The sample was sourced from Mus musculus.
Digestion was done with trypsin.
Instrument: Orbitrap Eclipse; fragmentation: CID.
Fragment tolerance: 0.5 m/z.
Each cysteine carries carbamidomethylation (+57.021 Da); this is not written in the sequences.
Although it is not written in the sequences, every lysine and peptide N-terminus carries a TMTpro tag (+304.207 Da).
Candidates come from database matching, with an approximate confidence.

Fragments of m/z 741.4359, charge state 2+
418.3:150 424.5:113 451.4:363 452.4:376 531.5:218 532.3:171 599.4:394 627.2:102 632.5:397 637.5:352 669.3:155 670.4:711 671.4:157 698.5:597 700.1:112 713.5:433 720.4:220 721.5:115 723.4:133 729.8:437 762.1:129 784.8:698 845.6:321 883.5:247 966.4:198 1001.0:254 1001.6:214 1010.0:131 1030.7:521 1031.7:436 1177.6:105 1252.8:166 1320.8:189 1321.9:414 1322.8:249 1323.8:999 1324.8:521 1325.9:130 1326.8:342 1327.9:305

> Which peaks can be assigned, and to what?
670.4 a3 | 698.5 b3 | 1030.7 y6 | 599.4 b2 | 452.4 b1 | 451.4 y1 | 637.5 y3 | 845.6 b4 | 883.5 y5 | 424.5 a1

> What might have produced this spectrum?
FFVFGEK, 0.99

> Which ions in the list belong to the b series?
b1, b2, b3 and b4.

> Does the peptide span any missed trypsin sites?
Zero.